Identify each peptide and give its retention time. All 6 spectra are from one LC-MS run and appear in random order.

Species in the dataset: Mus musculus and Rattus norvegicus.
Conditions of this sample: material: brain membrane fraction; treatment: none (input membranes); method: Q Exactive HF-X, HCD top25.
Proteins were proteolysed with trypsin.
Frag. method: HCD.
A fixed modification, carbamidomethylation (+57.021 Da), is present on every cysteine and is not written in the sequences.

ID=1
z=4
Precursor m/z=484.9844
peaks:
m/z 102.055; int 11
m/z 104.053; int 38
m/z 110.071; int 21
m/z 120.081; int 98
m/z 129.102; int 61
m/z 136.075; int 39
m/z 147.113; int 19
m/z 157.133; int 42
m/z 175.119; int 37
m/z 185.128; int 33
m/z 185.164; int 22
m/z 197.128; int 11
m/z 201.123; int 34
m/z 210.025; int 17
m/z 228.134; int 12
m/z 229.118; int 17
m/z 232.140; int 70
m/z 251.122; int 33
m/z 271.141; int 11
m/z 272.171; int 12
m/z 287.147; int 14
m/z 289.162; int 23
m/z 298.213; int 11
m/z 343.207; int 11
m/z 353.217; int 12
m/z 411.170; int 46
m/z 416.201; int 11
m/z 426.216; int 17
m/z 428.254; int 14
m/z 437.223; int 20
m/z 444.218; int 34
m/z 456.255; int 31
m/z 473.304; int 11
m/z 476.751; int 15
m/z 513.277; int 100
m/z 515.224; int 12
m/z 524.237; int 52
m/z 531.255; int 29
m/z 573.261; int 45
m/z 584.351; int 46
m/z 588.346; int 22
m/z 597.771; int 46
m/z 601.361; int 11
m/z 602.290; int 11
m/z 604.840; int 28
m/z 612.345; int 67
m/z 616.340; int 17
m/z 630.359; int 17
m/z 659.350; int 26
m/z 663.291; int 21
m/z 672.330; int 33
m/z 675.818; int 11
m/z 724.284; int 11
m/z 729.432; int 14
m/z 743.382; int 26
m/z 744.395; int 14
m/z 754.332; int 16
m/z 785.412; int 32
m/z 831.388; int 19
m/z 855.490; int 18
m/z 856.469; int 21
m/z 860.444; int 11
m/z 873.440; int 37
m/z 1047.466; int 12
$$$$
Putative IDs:
1. RAIDGVMFSEGDKSPDGR	99%
Peak annotations: imm. E 102.055 | imm. M 104.053 | imm. F 120.081 | internal-AI-CO 157.133 | y1 175.119 | internal-AI 185.128 | internal-ID-CO 201.123 | internal-ID 229.118 | y2 232.140 | y8^2+ 416.201 | y4-H2O 426.216 | a4 428.254 | y4 444.218 | b4 456.255 | b5 513.277 | y10^2+ 524.237 | y5 531.255 | a6 584.351 | y11^2+ 597.771 | b6 612.345 | y6 659.350 | y12^2+ 663.291 | b7 743.382 | b7 isotope 744.395 | y8 831.388 | y10 1047.466
tR = 63.1 min

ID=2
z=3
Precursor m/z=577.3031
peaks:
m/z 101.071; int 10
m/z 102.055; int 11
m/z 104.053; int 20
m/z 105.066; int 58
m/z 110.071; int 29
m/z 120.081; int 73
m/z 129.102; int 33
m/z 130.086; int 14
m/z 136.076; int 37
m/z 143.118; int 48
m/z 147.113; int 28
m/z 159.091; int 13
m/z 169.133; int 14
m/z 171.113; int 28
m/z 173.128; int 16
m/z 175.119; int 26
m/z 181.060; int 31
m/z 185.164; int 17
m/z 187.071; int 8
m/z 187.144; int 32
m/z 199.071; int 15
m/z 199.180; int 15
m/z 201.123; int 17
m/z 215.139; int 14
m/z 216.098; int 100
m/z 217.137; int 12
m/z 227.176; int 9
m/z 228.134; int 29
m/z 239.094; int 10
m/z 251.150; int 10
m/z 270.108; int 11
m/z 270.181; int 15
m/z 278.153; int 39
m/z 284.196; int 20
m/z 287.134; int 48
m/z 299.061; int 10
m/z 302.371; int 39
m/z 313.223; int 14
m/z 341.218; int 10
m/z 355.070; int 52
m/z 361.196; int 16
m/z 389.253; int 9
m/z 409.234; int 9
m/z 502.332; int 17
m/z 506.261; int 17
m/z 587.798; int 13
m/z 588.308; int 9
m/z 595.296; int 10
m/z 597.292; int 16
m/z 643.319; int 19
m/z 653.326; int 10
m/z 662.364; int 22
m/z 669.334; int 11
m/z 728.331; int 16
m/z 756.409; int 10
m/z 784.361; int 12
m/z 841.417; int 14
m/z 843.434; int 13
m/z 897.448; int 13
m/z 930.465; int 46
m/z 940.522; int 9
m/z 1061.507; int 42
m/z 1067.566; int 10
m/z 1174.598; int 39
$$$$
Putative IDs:
1. SQAVGILMSSLHLDMK	99%
Peak annotations: imm. Q 101.071 | imm. M 104.053 | imm. H 110.071 | y1-H2O 129.102 | y1-NH3 130.086 | y1 147.113 | b2-NH3 199.071 | b2 216.098 | internal-AVG 228.134 | b3-NH3 270.108 | internal-VGI 270.181 | y2 278.153 | internal-GIL 284.196 | b3 287.134 | internal-AVGI 341.218 | y4 506.261 | y10^2+ 587.798 | y10^2+ isotope 588.308 | y5 643.319 | y6 756.409 | y7 843.434 | y8 930.465 | y9 1061.507 | y10 1174.598
tR = 122.5 min

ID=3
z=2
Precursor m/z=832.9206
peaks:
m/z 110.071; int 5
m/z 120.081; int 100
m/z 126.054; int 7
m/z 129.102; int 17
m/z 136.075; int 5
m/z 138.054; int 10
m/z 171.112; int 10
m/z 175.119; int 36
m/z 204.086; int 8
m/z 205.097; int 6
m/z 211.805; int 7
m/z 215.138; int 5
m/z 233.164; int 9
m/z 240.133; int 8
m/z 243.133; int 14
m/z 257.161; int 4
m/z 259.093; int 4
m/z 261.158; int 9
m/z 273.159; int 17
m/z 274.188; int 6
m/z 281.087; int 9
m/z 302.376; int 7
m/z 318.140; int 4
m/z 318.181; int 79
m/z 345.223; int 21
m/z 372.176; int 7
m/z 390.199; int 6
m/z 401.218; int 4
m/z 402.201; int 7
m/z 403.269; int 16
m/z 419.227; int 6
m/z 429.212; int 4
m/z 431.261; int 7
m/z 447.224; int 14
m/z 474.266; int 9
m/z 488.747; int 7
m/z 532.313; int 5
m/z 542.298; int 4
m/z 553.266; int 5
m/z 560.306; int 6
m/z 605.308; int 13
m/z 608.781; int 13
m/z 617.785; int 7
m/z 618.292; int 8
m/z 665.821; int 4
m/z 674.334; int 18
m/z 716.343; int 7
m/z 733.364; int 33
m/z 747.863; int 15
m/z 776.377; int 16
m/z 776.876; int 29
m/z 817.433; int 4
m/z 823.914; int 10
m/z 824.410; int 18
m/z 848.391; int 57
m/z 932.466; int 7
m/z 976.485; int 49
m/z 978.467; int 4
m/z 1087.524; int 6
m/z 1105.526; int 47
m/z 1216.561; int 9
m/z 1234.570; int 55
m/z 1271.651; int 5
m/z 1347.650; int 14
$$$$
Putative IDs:
1. LGFLEEKDQMEAVR	99%
Peak annotations: imm. F 120.081 | b2 171.112 | y1 175.119 | internal-GF 205.097 | internal-LE-CO 215.138 | internal-FL-CO 233.164 | internal-LE 243.133 | y2-NH3 257.161 | internal-EE 259.093 | internal-FL 261.158 | y2 274.188 | b3 318.181 | y3 345.223 | internal-LEE 372.176 | internal-FLE 390.199 | a4 403.269 | b4 431.261 | internal-GFLE 447.224 | y4 474.266 | y8^2+ 488.747 | a5 532.313 | b5-H2O 542.298 | y9^2+ 553.266 | b5 560.306 | y5 605.308 | y10-H2O^2+ 608.781 | y10^2+ 617.785 | y10^2+ isotope 618.292 | y11-NH3^2+ 665.821 | y11^2+ 674.334 | y6-NH3 716.343 | y6 733.364 | y12^2+ 747.863 | y13^2+ 776.377 | y13^2+ isotope 776.876 | b7 817.433 | p-H2O^2+ 823.914 | p-NH3^2+ 824.410 | y7 848.391 | b8 932.466 | y8 976.485 | y9-H2O 1087.524 | y9 1105.526 | y10-H2O 1216.561 | y10 1234.570 | y11 1347.650
tR = 82.4 min

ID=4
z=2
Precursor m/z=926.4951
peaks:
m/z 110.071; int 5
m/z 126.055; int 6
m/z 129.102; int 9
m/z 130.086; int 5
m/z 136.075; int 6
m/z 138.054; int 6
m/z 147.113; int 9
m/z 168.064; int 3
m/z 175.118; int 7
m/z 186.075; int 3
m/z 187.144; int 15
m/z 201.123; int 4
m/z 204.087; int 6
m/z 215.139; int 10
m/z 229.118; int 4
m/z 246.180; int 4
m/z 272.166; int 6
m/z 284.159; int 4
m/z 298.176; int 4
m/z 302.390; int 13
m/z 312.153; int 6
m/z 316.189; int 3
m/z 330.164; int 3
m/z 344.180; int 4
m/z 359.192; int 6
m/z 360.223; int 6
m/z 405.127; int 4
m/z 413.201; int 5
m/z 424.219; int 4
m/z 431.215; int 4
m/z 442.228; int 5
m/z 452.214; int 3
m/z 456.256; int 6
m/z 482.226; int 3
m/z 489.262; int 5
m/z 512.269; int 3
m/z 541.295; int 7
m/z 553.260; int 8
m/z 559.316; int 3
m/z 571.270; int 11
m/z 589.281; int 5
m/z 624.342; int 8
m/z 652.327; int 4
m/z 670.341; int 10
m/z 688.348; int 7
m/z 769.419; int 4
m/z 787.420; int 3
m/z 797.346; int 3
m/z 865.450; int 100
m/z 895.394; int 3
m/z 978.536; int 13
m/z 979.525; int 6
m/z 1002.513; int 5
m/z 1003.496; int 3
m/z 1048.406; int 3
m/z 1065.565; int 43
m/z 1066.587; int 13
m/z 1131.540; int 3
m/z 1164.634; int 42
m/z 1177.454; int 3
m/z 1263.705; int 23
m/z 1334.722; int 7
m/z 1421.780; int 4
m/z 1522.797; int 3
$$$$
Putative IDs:
1. ESITSAVVSLPGSPAPSPR	99%
Peak annotations: y1 175.118 | internal-IT-CO 187.144 | internal-SI 201.123 | internal-IT 215.139 | y2 272.166 | internal-SLP 298.176 | b3-H2O 312.153 | b3 330.164 | internal-TSAV 359.192 | b4-H2O 413.201 | y9-H2O^2+ 424.219 | b4 431.215 | y4 456.256 | b6-H2O 571.270 | b6 589.281 | y6 624.342 | b7-H2O 670.341 | b7 688.348 | b8-H2O 769.419 | b8 787.420 | y9 865.450 | y10 978.536 | y10 isotope 979.525 | y11 1065.565 | b11-H2O 1066.587 | y12 1164.634 | y13 1263.705 | y14 1334.722 | y15 1421.780 | y16 1522.797
tR = 92.5 min

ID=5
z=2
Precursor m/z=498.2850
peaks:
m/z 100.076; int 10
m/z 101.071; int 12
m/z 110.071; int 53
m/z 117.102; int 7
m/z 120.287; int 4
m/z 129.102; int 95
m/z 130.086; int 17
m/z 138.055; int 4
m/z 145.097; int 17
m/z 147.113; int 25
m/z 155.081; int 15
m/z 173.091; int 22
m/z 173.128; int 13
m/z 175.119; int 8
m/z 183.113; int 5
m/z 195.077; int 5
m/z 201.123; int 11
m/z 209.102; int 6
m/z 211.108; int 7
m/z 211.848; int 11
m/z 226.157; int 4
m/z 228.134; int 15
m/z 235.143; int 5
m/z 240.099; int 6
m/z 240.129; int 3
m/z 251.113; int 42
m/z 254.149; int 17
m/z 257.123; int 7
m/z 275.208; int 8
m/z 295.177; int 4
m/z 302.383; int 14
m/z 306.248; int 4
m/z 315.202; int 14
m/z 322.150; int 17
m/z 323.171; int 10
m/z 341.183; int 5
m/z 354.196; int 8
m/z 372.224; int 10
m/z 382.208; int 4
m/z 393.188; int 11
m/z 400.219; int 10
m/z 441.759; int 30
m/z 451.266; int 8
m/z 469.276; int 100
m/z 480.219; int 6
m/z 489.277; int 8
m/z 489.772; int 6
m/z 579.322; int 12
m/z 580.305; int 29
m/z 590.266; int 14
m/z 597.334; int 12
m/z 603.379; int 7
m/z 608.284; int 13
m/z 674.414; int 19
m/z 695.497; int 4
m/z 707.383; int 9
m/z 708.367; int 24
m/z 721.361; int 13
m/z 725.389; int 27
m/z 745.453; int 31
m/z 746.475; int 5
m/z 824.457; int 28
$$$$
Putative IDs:
1. [Acetyl]-AHAASQLKK	99%
Peak annotations: imm. Q 101.071 | imm. H 110.071 | y1-H2O 129.102 | y1-NH3 130.086 | y1 147.113 | b2 251.113 | y2 275.208 | b3 322.150 | b4 393.188 | y8^2+ 441.759 | b5 480.219 | p-H2O^2+ 489.277 | p-NH3^2+ 489.772 | b6-H2O 590.266 | y5 603.379 | b6 608.284 | y6 674.414 | b7 721.361 | y7 745.453
Probable second peptide in the scan: ATVQQPGPAK, charge 2, m/z 498.78; its peaks: b2 173.091 | y3 315.202 | y4 372.224 | b4 400.219 | y5 469.276 | y6 597.334 | y7 725.389 | y8 824.457
tR = 20.0 min

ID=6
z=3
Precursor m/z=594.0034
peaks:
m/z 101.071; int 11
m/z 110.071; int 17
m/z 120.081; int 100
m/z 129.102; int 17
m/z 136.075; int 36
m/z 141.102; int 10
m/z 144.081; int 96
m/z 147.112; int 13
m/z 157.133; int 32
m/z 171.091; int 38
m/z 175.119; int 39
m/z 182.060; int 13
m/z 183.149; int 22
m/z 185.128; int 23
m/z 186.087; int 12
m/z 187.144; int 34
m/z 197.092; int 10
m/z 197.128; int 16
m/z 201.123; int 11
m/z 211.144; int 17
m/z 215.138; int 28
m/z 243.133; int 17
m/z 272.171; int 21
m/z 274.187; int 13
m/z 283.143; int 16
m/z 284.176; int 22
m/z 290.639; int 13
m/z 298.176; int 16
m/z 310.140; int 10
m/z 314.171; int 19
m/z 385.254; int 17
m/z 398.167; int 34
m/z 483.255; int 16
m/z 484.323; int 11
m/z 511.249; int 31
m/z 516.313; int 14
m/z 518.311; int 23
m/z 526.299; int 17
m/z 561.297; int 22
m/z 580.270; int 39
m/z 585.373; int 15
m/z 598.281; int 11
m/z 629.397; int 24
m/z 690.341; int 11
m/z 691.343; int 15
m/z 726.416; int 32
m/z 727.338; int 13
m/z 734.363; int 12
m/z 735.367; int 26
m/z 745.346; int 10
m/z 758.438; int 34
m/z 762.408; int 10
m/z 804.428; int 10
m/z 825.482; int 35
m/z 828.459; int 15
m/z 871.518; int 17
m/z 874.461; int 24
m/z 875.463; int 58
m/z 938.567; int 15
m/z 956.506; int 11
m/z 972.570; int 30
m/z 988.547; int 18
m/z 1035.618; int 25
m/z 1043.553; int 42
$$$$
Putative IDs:
1. ALELVGQLQDQTVLPR	99%
Peak annotations: imm. Q 101.071 | a2 157.133 | y1 175.119 | b2 185.128 | y2 272.171 | b3 314.171 | y3 385.254 | y4 484.323 | y9-H2O^2+ 526.299 | y5 585.373 | y7 828.459 | y8 956.506
Probable second peptide in the scan: LTTLELLEVR, charge 2, m/z 593.86; its peaks: b2 215.138 | y2 274.187 | y4 516.313 | y5 629.397 | y6 758.438 | y7 871.518 | y8 972.570
tR = 110.4 min